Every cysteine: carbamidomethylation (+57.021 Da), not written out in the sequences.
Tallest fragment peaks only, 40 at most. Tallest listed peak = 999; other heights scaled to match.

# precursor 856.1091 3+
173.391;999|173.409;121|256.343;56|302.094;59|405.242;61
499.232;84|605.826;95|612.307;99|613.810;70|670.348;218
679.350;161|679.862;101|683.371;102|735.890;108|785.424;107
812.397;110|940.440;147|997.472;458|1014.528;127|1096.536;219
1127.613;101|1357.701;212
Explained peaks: 499.232 y5, 612.307 y6, 812.397 y8, 940.440 y10, 997.472 y11, 1096.536 y12, 683.371 b6, 1014.528 b9, 1127.613 b10, 1357.701 b12, 679.350 b12++, 735.890 b13++, 785.424 b14++, 605.826 b11-H2O++, 670.348 b12-H2O++
Hits:
1. VRQDAITTEITEIVGGAEALAQGSH (prob. 0.90)
PTMs: none
Chemical formula: C108H180N32O40
Calculated mass: 2565.3035 Da
Share of listed intensity explained: 62%
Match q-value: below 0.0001
From protein: ATP synthase gamma chain (atpG, A0A0D8FW94)
Protein's organism: Ferrimicrobium acidiphilum
Cleavage: one end was not made by the enzyme
Stretches of unproven order: V1-I6, T7-E9, T11-E12, G16-A17, E18-A19, A21-H25

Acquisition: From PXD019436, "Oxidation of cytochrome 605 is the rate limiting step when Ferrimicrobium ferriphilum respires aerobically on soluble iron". Sample: Ferrimicrobium acidiphilum DSM 19497. Protease: trypsin. Note that the data were acquired on Orbitrap Fusion with HCD fragmentation.